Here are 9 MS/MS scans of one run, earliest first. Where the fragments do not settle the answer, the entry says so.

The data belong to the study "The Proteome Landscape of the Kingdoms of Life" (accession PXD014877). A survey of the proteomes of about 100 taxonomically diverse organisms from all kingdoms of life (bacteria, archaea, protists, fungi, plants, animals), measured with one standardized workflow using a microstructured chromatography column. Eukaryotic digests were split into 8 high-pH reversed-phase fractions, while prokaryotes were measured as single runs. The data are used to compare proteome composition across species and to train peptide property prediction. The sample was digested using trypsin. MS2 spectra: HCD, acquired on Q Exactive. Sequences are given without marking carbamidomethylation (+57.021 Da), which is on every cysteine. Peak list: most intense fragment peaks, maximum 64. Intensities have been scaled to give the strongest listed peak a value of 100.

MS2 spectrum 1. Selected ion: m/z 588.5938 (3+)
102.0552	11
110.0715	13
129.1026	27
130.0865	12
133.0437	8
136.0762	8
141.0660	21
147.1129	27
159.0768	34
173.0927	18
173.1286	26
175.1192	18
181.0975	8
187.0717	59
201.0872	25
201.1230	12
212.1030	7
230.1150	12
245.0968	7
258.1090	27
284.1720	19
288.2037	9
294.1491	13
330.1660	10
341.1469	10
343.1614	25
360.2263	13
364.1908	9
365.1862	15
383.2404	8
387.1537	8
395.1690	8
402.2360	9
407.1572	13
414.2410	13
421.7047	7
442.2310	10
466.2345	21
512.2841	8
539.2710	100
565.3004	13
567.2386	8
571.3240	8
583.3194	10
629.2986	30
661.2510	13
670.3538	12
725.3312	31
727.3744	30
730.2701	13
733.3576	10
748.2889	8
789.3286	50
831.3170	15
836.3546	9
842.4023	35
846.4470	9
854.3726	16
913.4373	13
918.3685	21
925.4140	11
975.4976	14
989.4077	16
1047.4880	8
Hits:
1) M(+15.99)PTEGESTADGSAEVHK at M+2 (confidence 99%)
Modified residues: oxidation on M1 | Intensity explained: 27% | From protein: Treacle ribosome biosis factor 1 (TCOF1, A0A8V0YL15) | Residues: 1075-1091
Identified fragments:
102.0552	11	immonium E
110.0715	13	immonium H
129.1026	27	y1-H2O
130.0865	12	y1-NH3
133.0437	8	?
136.0762	8	?
141.0660	21	?
147.1129	27	y1
159.0768	34	?
173.0927	18	?
173.1286	26	?
175.1192	18	?
181.0975	8	b2-CH4SO
187.0717	59	?
201.0872	25	?
201.1230	12	?
212.1030	7	?
230.1150	12	?
245.0968	7	b2
258.1090	27	?
284.1720	19	y2
288.2037	9	?
294.1491	13	?
330.1660	10	?
341.1469	10	?
343.1614	25	?
360.2263	13	?
364.1908	9	y7 2+
365.1862	15	?
383.2404	8	y3
387.1537	8	?
395.1690	8	?
402.2360	9	?
407.1572	13	?
414.2410	13	?
421.7047	7	y8 2+
442.2310	10	?
466.2345	21	?
512.2841	8	y4
539.2710	100	?
565.3004	13	?
567.2386	8	?
571.3240	8	?
583.3194	10	y5
629.2986	30	?
661.2510	13	b6
670.3538	12	y6
725.3312	31	?
727.3744	30	y7
730.2701	13	b7-H2O
733.3576	10	?
748.2889	8	b7
789.3286	50	?
831.3170	15	b8-H2O
836.3546	9	?
842.4023	35	y8
846.4470	9	?
854.3726	16	?
913.4373	13	y9
918.3685	21	?
925.4140	11	?
975.4976	14	?
989.4077	16	?
1047.4880	8	?

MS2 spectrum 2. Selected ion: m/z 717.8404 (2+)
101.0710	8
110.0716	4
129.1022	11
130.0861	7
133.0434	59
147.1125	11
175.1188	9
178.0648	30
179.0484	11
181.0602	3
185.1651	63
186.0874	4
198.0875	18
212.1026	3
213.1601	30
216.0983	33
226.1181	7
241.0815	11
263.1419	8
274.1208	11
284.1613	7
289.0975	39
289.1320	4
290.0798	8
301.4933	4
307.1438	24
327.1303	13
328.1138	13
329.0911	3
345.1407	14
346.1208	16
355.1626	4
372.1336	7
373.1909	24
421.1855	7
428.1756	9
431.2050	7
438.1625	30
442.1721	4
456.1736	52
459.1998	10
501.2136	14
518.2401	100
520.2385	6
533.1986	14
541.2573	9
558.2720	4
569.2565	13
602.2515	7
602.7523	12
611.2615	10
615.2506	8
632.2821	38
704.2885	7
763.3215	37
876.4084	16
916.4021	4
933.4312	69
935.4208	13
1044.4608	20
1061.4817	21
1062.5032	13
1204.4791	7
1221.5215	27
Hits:
1) VLCQGLMNPNCK at M+1 (confidence 99%)
Modified residues: only the fixed ones | Intensity explained: 65%
Identified fragments:
101.0710	8	immonium Q
110.0716	4	?
129.1022	11	y1-H2O
130.0861	7	y1-NH3
133.0434	59	immonium C(cam)
147.1125	11	y1
175.1188	9	?
178.0648	30	?
179.0484	11	?
181.0602	3	?
185.1651	63	a2
186.0874	4	int QG
198.0875	18	?
212.1026	3	int NP
213.1601	30	b2
216.0983	33	?
226.1181	7	?
241.0815	11	?
263.1419	8	?
274.1208	11	int LC
284.1613	7	?
289.0975	39	int CQ
289.1320	4	y2-H2O
290.0798	8	?
301.4933	4	?
307.1438	24	y2
327.1303	13	?
328.1138	13	?
329.0911	3	?
345.1407	14	?
346.1208	16	int CQG
355.1626	4	?
372.1336	7	int PNC
373.1909	24	b3
421.1855	7	y3
428.1756	9	?
431.2050	7	?
438.1625	30	?
442.1721	4	?
456.1736	52	?
459.1998	10	int LCQG
501.2136	14	y4-NH3
518.2401	100	y4
520.2385	6	?
533.1986	14	?
541.2573	9	?
558.2720	4	b5
569.2565	13	?
602.2515	7	?
602.7523	12	y10-NH3 2+
611.2615	10	y10 2+
615.2506	8	y5-NH3
632.2821	38	y5
704.2885	7	?
763.3215	37	y6
876.4084	16	y7
916.4021	4	y8-NH3
933.4312	69	y8
935.4208	13	?
1044.4608	20	y9-NH3
1061.4817	21	y9
1062.5032	13	?
1204.4791	7	y10-NH3
1221.5215	27	y10

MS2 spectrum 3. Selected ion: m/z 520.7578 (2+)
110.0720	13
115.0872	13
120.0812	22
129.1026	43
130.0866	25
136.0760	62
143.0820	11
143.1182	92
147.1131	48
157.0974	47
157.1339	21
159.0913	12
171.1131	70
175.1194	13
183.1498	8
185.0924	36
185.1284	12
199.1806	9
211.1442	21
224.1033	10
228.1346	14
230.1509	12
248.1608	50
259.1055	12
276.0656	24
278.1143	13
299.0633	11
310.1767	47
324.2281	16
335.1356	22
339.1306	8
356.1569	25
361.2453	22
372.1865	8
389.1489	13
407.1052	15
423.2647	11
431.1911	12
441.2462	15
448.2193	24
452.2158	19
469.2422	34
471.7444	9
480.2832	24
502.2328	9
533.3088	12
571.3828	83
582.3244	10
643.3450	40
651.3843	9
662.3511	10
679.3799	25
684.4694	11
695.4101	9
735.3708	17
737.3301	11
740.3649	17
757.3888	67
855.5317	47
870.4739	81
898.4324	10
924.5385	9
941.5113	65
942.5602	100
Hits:
1) AAYSDWLSK (confidence 65%)
Identified fragments:
110.0720	13	?
115.0872	13	a2
120.0812	22	?
129.1026	43	y1-H2O
130.0866	25	y1-NH3
136.0760	62	immonium Y
143.0820	11	b2
143.1182	92	?
147.1131	48	y1
157.0974	47	?
157.1339	21	?
159.0913	12	immonium W
171.1131	70	?
175.1194	13	?
183.1498	8	?
185.0924	36	?
185.1284	12	?
199.1806	9	?
211.1442	21	?
224.1033	10	?
228.1346	14	?
230.1509	12	?
248.1608	50	?
259.1055	12	?
276.0656	24	?
278.1143	13	?
299.0633	11	?
310.1767	47	?
324.2281	16	?
335.1356	22	?
339.1306	8	?
356.1569	25	?
361.2453	22	?
372.1865	8	?
389.1489	13	?
407.1052	15	?
423.2647	11	?
431.1911	12	?
441.2462	15	?
448.2193	24	?
452.2158	19	?
469.2422	34	?
471.7444	9	?
480.2832	24	?
502.2328	9	?
533.3088	12	y4
571.3828	83	?
582.3244	10	?
643.3450	40	?
651.3843	9	?
662.3511	10	?
679.3799	25	?
684.4694	11	?
695.4101	9	?
735.3708	17	y6
737.3301	11	?
740.3649	17	?
757.3888	67	?
855.5317	47	?
870.4739	81	?
898.4324	10	y7
924.5385	9	?
941.5113	65	?
942.5602	100	?

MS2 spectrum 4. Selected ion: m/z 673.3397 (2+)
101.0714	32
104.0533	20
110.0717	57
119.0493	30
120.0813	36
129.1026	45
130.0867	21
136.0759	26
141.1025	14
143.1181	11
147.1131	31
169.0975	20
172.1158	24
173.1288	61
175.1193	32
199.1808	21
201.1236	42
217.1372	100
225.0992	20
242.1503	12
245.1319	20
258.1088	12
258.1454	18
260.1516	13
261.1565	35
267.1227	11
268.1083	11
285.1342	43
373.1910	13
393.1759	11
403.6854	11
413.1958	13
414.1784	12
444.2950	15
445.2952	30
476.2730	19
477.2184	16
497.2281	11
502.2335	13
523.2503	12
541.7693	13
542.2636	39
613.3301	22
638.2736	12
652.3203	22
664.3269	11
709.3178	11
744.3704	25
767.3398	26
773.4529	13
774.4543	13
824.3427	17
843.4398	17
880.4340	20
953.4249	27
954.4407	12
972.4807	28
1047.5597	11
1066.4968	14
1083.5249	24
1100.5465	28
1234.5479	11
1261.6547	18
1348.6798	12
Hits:
1) MIQEVMHSLEK at M+1 (confidence 99%)
Modified residues: none | Intensity explained: 41% | From protein: Exocyst complex component 2 (EXOC2, F1P2A7) | Residues: 506-516
Identified fragments:
101.0714	32	immonium Q
104.0533	20	immonium M
110.0717	57	immonium H
119.0493	30	?
120.0813	36	?
129.1026	45	y1-H2O
130.0867	21	y1-NH3
136.0759	26	?
141.1025	14	?
143.1181	11	?
147.1131	31	y1
169.0975	20	?
172.1158	24	?
173.1288	61	?
175.1193	32	?
199.1808	21	?
201.1236	42	?
217.1372	100	a2
225.0992	20	?
242.1503	12	?
245.1319	20	b2
258.1088	12	?
258.1454	18	y2-H2O
260.1516	13	?
261.1565	35	?
267.1227	11	?
268.1083	11	?
285.1342	43	?
373.1910	13	b3
393.1759	11	?
403.6854	11	?
413.1958	13	?
414.1784	12	?
444.2950	15	?
445.2952	30	?
476.2730	19	y4
477.2184	16	?
497.2281	11	?
502.2335	13	b4
523.2503	12	?
541.7693	13	y9-H2O 2+
542.2636	39	y9-NH3 2+
613.3301	22	y5
638.2736	12	?
652.3203	22	?
664.3269	11	precursor-NH3 2+
709.3178	11	?
744.3704	25	y6
767.3398	26	?
773.4529	13	?
774.4543	13	?
824.3427	17	?
843.4398	17	y7
880.4340	20	?
953.4249	27	?
954.4407	12	?
972.4807	28	y8
1047.5597	11	?
1066.4968	14	?
1083.5249	24	y9-NH3
1100.5465	28	y9
1234.5479	11	?
1261.6547	18	?
1348.6798	12	?

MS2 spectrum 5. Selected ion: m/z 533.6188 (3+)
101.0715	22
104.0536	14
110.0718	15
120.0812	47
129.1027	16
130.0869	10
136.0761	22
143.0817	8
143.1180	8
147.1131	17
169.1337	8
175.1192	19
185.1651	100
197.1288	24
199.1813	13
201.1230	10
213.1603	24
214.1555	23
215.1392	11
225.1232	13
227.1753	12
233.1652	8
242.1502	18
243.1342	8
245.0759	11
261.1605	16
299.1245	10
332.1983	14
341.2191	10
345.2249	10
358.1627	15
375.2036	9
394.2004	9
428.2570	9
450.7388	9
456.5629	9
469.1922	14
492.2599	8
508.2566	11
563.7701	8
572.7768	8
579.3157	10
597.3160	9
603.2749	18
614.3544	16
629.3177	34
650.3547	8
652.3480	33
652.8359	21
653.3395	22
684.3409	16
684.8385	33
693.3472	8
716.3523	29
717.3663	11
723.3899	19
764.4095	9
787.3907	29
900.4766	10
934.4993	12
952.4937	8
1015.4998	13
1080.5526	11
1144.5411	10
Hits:
1) VIQLEDLASHM(+15.99)GLR at M+1 (confidence 99%)
Modified residues: oxidation on M11 | Intensity explained: 56% | From protein: DDRGK domain-containing protein 1 (DDRGK1, A0A8V0Z3L3) | Residues: 208-221
Identified fragments:
101.0715	22	immonium Q
104.0536	14	immonium M
110.0718	15	immonium H
120.0812	47	?
129.1027	16	?
130.0869	10	?
136.0761	22	?
143.0817	8	?
143.1180	8	?
147.1131	17	?
169.1337	8	?
175.1192	19	y1
185.1651	100	a2
197.1288	24	?
199.1813	13	?
201.1230	10	?
213.1603	24	b2
214.1555	23	int IQ-CO
215.1392	11	int LE-CO
225.1232	13	int LE-H2O
227.1753	12	?
233.1652	8	?
242.1502	18	int IQ
243.1342	8	int LE
245.0759	11	int ED
261.1605	16	?
299.1245	10	?
332.1983	14	?
341.2191	10	b3
345.2249	10	y3
358.1627	15	int LED
375.2036	9	?
394.2004	9	y7 2+
428.2570	9	?
450.7388	9	y8 2+
456.5629	9	?
469.1922	14	?
492.2599	8	y4
508.2566	11	y9 2+
563.7701	8	y10-H2O 2+
572.7768	8	y10 2+
579.3157	10	?
597.3160	9	?
603.2749	18	?
614.3544	16	?
629.3177	34	y5
650.3547	8	?
652.3480	33	?
652.8359	21	?
653.3395	22	?
684.3409	16	y12-H2O 2+
684.8385	33	y12-NH3 2+
693.3472	8	y12 2+
716.3523	29	y6
717.3663	11	?
723.3899	19	y7-CH4SO
764.4095	9	?
787.3907	29	y7
900.4766	10	y8
934.4993	12	?
952.4937	8	b9-NH3
1015.4998	13	y9
1080.5526	11	y10-CH4SO
1144.5411	10	y10

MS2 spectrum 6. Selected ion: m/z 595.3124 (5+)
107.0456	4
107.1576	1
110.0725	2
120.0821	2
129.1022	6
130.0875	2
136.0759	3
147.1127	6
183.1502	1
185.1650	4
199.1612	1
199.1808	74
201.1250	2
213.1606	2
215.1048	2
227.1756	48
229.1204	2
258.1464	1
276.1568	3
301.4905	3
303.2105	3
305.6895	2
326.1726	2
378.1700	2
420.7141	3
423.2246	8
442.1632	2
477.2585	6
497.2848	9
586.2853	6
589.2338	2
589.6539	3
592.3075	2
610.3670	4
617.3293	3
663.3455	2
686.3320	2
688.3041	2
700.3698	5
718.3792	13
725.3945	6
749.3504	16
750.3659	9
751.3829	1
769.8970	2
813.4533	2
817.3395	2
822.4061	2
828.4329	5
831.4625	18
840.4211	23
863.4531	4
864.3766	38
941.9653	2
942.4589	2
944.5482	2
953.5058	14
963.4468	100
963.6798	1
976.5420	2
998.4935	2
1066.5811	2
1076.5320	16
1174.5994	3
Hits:
1) LPGHAGSVNELAFHPEEPIILSASSDKR at M+1 (confidence 75%)
2) LPGHAGSVN(+0.98)ELAFHPEEPIILSASSDKR (confidence 10%)
The extra dalton could be deamidation or an isotope peak.
From protein: U5 small nuclear ribonucleoprotein 40 kDa protein (RCJMB04_8n22, Q5ZKW7) | Residues: 354-381
Identified fragments under the best match:
107.0456	4	?
107.1576	1	?
110.0725	2	immonium H
120.0821	2	immonium F
129.1022	6	?
130.0875	2	?
136.0759	3	?
147.1127	6	?
183.1502	1	a2
185.1650	4	?
199.1612	1	?
199.1808	74	?
201.1250	2	?
213.1606	2	?
215.1048	2	?
227.1756	48	?
229.1204	2	?
258.1464	1	?
276.1568	3	?
301.4905	3	?
303.2105	3	y2
305.6895	2	?
326.1726	2	?
378.1700	2	?
420.7141	3	?
423.2246	8	y8-H2O 2+
442.1632	2	?
477.2585	6	?
497.2848	9	?
586.2853	6	?
589.2338	2	?
589.6539	3	?
592.3075	2	y5
610.3670	4	?
617.3293	3	?
663.3455	2	y6
686.3320	2	?
688.3041	2	?
700.3698	5	?
718.3792	13	?
725.3945	6	?
749.3504	16	?
750.3659	9	y7
751.3829	1	?
769.8970	2	?
813.4533	2	?
817.3395	2	?
822.4061	2	?
828.4329	5	?
831.4625	18	?
840.4211	23	?
863.4531	4	y8
864.3766	38	?
941.9653	2	b18 2+
942.4589	2	b18 2+ M+1
944.5482	2	?
953.5058	14	?
963.4468	100	?
963.6798	1	?
976.5420	2	y9
998.4935	2	b19 2+
1066.5811	2	?
1076.5320	16	?
1174.5994	3	?

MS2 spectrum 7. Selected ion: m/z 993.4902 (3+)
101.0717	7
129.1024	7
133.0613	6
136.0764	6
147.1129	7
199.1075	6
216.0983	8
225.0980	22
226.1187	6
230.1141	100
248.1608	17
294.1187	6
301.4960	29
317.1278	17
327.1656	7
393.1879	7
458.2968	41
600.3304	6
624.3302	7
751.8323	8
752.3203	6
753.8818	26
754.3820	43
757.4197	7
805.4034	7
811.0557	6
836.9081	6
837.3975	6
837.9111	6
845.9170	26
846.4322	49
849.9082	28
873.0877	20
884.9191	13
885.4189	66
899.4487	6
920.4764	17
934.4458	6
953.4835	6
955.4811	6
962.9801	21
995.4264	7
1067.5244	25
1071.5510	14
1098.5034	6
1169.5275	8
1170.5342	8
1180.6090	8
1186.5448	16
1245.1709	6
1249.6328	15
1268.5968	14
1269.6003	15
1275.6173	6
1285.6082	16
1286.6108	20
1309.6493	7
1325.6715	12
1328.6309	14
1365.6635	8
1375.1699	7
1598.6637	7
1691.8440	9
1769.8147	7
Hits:
1) MGQLGLGNQTDAVPSPTQ(+0.98)IM(+15.99)YNGQPITK at M+2 (confidence 90%)
Modified residues: deamidation on Q18 and oxidation on M20 | Intensity explained: 42%
Identified fragments:
101.0717	7	immonium Q
129.1024	7	y1-H2O
133.0613	6	?
136.0764	6	immonium Y
147.1129	7	y1
199.1075	6	?
216.0983	8	?
225.0980	22	?
226.1187	6	?
230.1141	100	?
248.1608	17	y2
294.1187	6	?
301.4960	29	?
317.1278	17	b3
327.1656	7	?
393.1879	7	?
458.2968	41	y4
600.3304	6	?
624.3302	7	?
751.8323	8	?
752.3203	6	?
753.8818	26	?
754.3820	43	y13 2+
757.4197	7	y7
805.4034	7	?
811.0557	6	?
836.9081	6	?
837.3975	6	y15-H2O 2+
837.9111	6	y15-NH3 2+
845.9170	26	?
846.4322	49	y15 2+
849.9082	28	?
873.0877	20	?
884.9191	13	?
885.4189	66	?
899.4487	6	b9
920.4764	17	y8
934.4458	6	?
953.4835	6	?
955.4811	6	?
962.9801	21	?
995.4264	7	?
1067.5244	25	y9
1071.5510	14	?
1098.5034	6	b11-NH3
1169.5275	8	b12-NH3
1170.5342	8	b12-NH3 M+1
1180.6090	8	y10
1186.5448	16	b12
1245.1709	6	?
1249.6328	15	?
1268.5968	14	b13-NH3
1269.6003	15	b13-NH3 M+1
1275.6173	6	?
1285.6082	16	b13
1286.6108	20	b13 M+1
1309.6493	7	y11
1325.6715	12	?
1328.6309	14	?
1365.6635	8	b14-NH3
1375.1699	7	?
1598.6637	7	?
1691.8440	9	y15
1769.8147	7	?

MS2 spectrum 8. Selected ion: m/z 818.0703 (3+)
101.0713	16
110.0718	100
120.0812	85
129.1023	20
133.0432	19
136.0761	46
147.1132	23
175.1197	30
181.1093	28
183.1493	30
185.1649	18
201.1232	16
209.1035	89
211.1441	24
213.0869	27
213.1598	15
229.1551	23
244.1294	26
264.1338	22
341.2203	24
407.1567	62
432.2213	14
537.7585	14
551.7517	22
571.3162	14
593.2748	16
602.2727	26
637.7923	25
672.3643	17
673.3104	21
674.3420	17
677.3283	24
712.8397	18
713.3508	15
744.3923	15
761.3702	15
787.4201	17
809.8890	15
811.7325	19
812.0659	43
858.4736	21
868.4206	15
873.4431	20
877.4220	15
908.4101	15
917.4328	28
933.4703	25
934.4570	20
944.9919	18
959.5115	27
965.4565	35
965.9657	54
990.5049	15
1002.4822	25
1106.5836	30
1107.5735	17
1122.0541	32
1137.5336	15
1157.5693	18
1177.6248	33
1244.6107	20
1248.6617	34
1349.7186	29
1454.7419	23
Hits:
1) HAAALEDAEGHTAAFTALLEAGER at M+1 (confidence 99%)
Modified residues: none | Intensity explained: 47% | From protein: Spectrin beta chain (SPTB, A0A8V0ZJ21) | Residues: 1099-1122
Identified fragments:
101.0713	16	?
110.0718	100	immonium H
120.0812	85	immonium F
129.1023	20	?
133.0432	19	?
136.0761	46	?
147.1132	23	?
175.1197	30	y1
181.1093	28	a2
183.1493	30	?
185.1649	18	?
201.1232	16	?
209.1035	89	b2
211.1441	24	?
213.0869	27	?
213.1598	15	?
229.1551	23	?
244.1294	26	int TAA
264.1338	22	?
341.2203	24	?
407.1567	62	?
432.2213	14	y4
537.7585	14	?
551.7517	22	b11 2+
571.3162	14	?
593.2748	16	b12-H2O 2+
602.2727	26	b12 2+
637.7923	25	b13 2+
672.3643	17	?
673.3104	21	b14 2+
674.3420	17	y6
677.3283	24	?
712.8397	18	?
713.3508	15	?
744.3923	15	?
761.3702	15	?
787.4201	17	?
809.8890	15	?
811.7325	19	precursor-H2O 3+
812.0659	43	precursor-NH3 3+
858.4736	21	y8
868.4206	15	?
873.4431	20	?
877.4220	15	?
908.4101	15	b9
917.4328	28	?
933.4703	25	?
934.4570	20	?
944.9919	18	?
959.5115	27	y9
965.4565	35	?
965.9657	54	?
990.5049	15	?
1002.4822	25	?
1106.5836	30	y10
1107.5735	17	?
1122.0541	32	y22 2+
1137.5336	15	?
1157.5693	18	y23 2+
1177.6248	33	y11
1244.6107	20	?
1248.6617	34	y12
1349.7186	29	y13
1454.7419	23	?

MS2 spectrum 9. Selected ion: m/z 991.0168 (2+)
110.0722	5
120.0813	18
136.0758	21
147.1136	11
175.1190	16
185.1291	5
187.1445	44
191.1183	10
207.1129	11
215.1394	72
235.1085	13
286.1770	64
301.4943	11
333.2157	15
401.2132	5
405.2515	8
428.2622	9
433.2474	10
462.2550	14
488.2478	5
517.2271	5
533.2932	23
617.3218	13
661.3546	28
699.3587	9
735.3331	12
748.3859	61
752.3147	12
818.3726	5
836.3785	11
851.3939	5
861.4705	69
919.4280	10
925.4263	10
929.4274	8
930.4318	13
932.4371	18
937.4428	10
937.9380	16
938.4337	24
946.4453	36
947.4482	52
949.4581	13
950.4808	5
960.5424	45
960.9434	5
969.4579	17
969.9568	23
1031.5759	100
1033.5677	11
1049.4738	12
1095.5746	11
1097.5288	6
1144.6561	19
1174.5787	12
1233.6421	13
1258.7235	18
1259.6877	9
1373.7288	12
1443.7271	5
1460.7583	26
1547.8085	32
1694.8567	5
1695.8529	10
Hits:
1) TLAFSSDNIAVLSGAAESVK at M+1 (confidence 99%)
Modified residues: none | Intensity explained: 64%
Identified fragments:
110.0722	5	?
120.0813	18	immonium F
136.0758	21	?
147.1136	11	y1
175.1190	16	?
185.1291	5	int LA
187.1445	44	a2
191.1183	10	?
207.1129	11	int FS-CO
215.1394	72	b2
235.1085	13	int FS
286.1770	64	b3
301.4943	11	?
333.2157	15	y3
401.2132	5	?
405.2515	8	a4
428.2622	9	?
433.2474	10	b4
462.2550	14	y4
488.2478	5	?
517.2271	5	?
533.2932	23	y5
617.3218	13	?
661.3546	28	y7
699.3587	9	?
735.3331	12	?
748.3859	61	y8
752.3147	12	?
818.3726	5	b8-H2O
836.3785	11	b8
851.3939	5	?
861.4705	69	y9
919.4280	10	?
925.4263	10	?
929.4274	8	?
930.4318	13	?
932.4371	18	b9-NH3
937.4428	10	?
937.9380	16	?
938.4337	24	?
946.4453	36	?
947.4482	52	?
949.4581	13	b9
950.4808	5	?
960.5424	45	y10
960.9434	5	?
969.4579	17	?
969.9568	23	?
1031.5759	100	y11
1033.5677	11	?
1049.4738	12	?
1095.5746	11	?
1097.5288	6	?
1144.6561	19	y12
1174.5787	12	?
1233.6421	13	?
1258.7235	18	y13
1259.6877	9	?
1373.7288	12	y14
1443.7271	5	y15-NH3
1460.7583	26	y15
1547.8085	32	y16
1694.8567	5	y17
1695.8529	10	y17 M+1